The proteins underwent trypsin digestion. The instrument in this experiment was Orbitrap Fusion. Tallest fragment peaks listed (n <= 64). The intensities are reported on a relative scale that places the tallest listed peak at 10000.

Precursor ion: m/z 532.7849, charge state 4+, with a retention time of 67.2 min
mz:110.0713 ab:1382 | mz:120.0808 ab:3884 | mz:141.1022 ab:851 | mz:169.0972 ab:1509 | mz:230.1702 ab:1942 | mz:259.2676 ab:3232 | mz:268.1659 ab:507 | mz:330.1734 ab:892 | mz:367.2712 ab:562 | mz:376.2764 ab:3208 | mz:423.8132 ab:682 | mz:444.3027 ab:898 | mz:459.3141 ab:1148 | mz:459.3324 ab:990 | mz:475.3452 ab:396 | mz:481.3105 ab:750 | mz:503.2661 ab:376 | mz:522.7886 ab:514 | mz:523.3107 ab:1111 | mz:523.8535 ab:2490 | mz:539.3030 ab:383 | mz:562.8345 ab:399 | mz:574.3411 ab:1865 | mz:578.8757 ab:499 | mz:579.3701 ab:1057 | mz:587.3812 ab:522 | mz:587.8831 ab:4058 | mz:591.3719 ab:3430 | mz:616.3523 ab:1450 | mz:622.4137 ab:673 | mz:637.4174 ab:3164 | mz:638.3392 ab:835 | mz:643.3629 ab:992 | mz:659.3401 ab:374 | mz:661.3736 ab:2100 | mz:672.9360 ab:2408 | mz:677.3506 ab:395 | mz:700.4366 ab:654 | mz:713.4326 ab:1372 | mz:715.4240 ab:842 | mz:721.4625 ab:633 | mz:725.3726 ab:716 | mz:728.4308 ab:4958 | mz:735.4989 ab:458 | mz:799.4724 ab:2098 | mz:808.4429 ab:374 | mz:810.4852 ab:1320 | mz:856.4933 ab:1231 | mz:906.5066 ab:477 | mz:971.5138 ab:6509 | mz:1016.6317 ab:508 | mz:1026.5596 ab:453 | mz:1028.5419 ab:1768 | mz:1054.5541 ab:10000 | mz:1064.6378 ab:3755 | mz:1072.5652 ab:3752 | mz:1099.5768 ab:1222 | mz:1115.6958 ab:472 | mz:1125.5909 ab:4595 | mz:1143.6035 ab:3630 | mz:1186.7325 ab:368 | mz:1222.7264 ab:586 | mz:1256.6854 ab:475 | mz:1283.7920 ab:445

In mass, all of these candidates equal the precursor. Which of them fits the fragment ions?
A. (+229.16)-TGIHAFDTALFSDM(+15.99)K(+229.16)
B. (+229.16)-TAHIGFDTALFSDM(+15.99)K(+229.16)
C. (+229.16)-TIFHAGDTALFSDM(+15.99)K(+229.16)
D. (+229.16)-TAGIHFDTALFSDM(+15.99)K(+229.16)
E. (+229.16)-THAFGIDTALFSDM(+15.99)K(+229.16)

C; (+229.16)-TIFHAGDTALFSDM(+15.99)K(+229.16).

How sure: 99%
Peaks accounted for:
110.0713  Imm-H
120.0808  Imm-F
230.1702  tag ion
376.2764  y_1
444.3027  b_2
459.3141  y_2-64
523.3107  y_2
574.3411  y_3-64
591.3719  b_3
638.3392  y_3
661.3736  y_4-64
700.4366  a_4
725.3726  y_4
728.4308  b_4
799.4724  b_5
808.4429  y_5-64
856.4933  b_6
971.5138  b_7
1054.5541  b_8-18
1072.5652  b_8
1125.5909  b_9-18
1143.6035  b_9
1256.6854  b_10